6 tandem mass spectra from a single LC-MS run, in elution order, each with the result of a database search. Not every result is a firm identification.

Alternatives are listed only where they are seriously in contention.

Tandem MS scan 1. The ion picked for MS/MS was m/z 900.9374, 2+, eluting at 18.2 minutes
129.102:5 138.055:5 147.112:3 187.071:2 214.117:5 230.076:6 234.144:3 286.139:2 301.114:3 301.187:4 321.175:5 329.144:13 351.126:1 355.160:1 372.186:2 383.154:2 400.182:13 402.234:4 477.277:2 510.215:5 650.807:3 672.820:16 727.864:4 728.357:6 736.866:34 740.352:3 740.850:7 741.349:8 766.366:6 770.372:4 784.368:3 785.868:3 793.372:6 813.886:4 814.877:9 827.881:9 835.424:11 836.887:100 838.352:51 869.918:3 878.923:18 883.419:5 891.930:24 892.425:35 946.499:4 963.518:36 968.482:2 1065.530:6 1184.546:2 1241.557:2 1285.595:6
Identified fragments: y1-H2O = 129.102 | y1 = 147.112 | int(DA) = 187.071 | b2 = 214.117 | int(ND) = 230.076 | y2 = 234.144 | int(DAV) = 286.139 | int(NDA) = 301.114 | y3 = 321.175 | b3 = 329.144 | a4 = 372.186 | b4-NH3 = 383.154 | b4 = 400.182 | y4 = 477.277 | y14-H2O++ = 727.864 | y14-NH3++ = 728.357 | y14++ = 736.866 | b14++ = 740.850 | b14++ isotope = 741.349 | b15++ = 784.368 | y15-NH3++ = 785.868 | b16++ = 827.881 | b8 = 838.352 | prec-H2O++ = 891.930 | prec-NH3++ = 892.425 | y9-NH3 = 946.499 | y9 = 963.518 | y11-NH3 = 1184.546 | y12-NH3 = 1285.595
Proposed peptides:
- VNDAVTTDGVQTTRSSK with a sodium ion in place of a proton (+21.982 Da) (unlocalised): fairly confident, 90%

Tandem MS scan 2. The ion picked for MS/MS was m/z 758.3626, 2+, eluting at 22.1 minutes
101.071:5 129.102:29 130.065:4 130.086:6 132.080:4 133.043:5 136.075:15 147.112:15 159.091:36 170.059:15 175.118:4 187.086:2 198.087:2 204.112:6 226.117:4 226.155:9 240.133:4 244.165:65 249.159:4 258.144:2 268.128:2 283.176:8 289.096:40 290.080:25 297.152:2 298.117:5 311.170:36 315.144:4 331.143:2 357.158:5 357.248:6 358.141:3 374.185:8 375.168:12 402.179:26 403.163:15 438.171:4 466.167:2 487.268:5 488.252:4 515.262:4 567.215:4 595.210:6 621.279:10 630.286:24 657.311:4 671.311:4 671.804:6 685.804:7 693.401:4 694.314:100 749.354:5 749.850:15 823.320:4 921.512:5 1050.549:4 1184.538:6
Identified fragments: imm(Q) = 101.071 | y1-H2O = 129.102 | y1-NH3 = 130.086 | imm(Y) = 136.075 | y1 = 147.112 | imm(W) = 159.091 | y2-NH3 = 258.144 | b2-NH3 = 298.117 | b2 = 315.144 | a3 = 438.171 | b3 = 466.167 | a4 = 567.215 | b4 = 595.210 | b9++ = 621.279 | y5 = 693.401 | prec-H2O++ = 749.354 | prec-NH3++ = 749.850 | b6 = 823.320 | y7 = 921.512 | y8 = 1050.549
Proposed peptides:
- WQEEVEVYRQK + a sodium ion in place of a proton (+21.982 Da) (site open): leaning, 75%
- anything else: doubtful, 25%

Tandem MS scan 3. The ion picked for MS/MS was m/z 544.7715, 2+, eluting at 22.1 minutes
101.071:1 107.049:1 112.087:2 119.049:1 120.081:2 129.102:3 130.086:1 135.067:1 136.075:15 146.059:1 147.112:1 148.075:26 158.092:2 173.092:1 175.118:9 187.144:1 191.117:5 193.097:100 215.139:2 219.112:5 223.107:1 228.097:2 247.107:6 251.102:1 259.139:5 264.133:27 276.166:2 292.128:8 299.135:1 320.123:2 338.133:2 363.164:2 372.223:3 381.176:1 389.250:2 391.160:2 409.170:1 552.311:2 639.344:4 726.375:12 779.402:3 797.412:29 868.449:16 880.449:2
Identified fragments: imm(Q) = 101.071 | imm(R-NH3) = 112.087 | imm(Y) = 136.075 | y1-NH3 = 158.092 | y1 = 175.118 | a2 = 264.133 | b2 = 292.128 | b3 = 363.164 | y5 = 639.344 | y6 = 726.375 | y7-H2O = 779.402 | y7 = 797.412
Proposed peptides:
- YQASLSELR, carrying a sodium ion in place of a proton (+21.982 Da) at an undetermined site: fairly confident, 90%
Species: Equus caballus

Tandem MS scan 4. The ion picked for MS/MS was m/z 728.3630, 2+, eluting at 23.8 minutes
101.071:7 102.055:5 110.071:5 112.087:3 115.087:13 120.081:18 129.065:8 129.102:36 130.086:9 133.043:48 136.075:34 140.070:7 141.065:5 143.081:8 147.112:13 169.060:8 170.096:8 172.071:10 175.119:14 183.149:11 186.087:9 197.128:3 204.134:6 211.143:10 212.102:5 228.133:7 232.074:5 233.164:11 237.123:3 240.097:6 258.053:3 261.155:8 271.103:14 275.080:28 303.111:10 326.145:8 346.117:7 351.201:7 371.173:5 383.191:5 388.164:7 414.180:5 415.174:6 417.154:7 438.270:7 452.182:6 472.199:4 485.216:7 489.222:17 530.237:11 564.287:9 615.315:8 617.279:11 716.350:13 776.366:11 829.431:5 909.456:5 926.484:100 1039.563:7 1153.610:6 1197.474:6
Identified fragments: imm(Q) = 101.071 | imm(R-NH3) = 112.087 | a2 = 115.087 | imm(C(cam)) = 133.043 | b2 = 143.081 | y1 = 175.119 | b3 = 303.111 | int(AC[+57.0215]N) = 346.117 | int(C[+57.0215]NL) = 388.164 | y3-NH3 = 415.174 | b4 = 417.154 | int(NLPI) = 438.270 | y4-NH3 = 472.199 | int(C[+57.0215]NLP) = 485.216 | y4 = 489.222 | b5 = 530.237 | y5 = 617.279 | y6 = 716.350 | y7 = 829.431 | y8-NH3 = 909.456 | y8 = 926.484 | y9 = 1039.563 | y10 = 1153.610
Proposed peptides:
- AAC[+57.0215]NLPIVQGPC[+57.0215]R: confident, 99%
Elemental formula: C60H102N20O18S2 | Mass error: -0.5 ppm | Bond coverage: 9 of 12

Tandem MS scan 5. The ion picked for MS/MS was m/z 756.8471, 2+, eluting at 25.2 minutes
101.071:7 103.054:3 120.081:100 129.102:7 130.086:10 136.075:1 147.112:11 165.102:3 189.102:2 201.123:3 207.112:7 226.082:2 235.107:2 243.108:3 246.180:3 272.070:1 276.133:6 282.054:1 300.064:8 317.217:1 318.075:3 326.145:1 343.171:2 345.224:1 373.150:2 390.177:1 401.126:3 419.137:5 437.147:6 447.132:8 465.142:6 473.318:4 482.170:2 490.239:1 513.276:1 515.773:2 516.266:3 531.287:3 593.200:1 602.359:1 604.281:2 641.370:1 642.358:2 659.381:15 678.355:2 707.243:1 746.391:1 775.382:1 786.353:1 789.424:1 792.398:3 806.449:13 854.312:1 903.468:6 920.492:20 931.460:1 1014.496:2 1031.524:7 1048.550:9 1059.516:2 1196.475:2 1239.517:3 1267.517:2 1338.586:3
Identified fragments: imm(Q) = 101.071 | imm(F) = 120.081 | y1-H2O = 129.102 | y1-NH3 = 130.086 | y1 = 147.112 | int(SF-CO) = 207.112 | int(SF) = 235.107 | int(QN) = 243.108 | y2 = 246.180 | int(FQ) = 276.133 | b3-H2O = 300.064 | y3 = 317.217 | b3 = 318.075 | int(GER) = 343.171 | int(FQN) = 390.177 | a4 = 437.147 | b4-H2O = 447.132 | b4 = 465.142 | y4 = 473.318 | int(FGER) = 490.239 | y9-H2O++ = 515.773 | y9-NH3++ = 516.266 | b5 = 593.200 | y5 = 602.359 | y6-H2O = 641.370 | y6-NH3 = 642.358 | y6 = 659.381 | b6 = 707.243 | y7-NH3 = 789.424 | y7 = 806.449 | b7 = 854.312 | y8-NH3 = 903.468 | y8 = 920.492 | y9-NH3 = 1031.524 | y9 = 1048.550 | b10 = 1196.475 | a11 = 1239.517 | b11 = 1267.517
Proposed peptides:
- C[+39.9949]SSFQNFGERAVK: leaning, 70%
- anything else: doubtful, 30%

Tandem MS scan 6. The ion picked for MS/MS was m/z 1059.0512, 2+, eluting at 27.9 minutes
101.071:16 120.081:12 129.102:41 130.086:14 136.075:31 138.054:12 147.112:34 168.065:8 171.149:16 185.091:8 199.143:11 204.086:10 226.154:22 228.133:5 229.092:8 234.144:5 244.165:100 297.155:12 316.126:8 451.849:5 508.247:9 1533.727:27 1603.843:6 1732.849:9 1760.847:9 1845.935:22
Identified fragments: imm(Q) = 101.071 | imm(F) = 120.081 | y1-H2O = 129.102 | y1-NH3 = 130.086 | y1 = 147.112 | a2 = 171.149 | int(SP) = 185.091 | b2 = 199.143 | y2-H2O = 226.154 | int(VQ) = 228.133 | int(NN) = 229.092 | y2 = 244.165 | int(NNS) = 316.126 | b14 = 1533.727 | y14 = 1603.843 | a16 = 1732.849 | b16 = 1760.847
Proposed peptides:
- VVNNSPQPQSVVFDVQIPK and a sodium ion in place of a proton (+21.982 Da), position not fixed by the fragments: tentative, 40%
- anything else: tentative, 60%

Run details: Material from Equus caballus was analysed. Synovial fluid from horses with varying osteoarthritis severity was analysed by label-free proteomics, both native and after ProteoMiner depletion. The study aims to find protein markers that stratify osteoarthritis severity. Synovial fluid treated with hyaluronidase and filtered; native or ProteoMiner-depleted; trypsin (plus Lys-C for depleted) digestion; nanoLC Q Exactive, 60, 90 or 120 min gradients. Sample conditions: material: synovial fluid; extract: ProteoMiner depleted. Protease: trypsin. Tandem mass spectra were obtained on Q Exactive.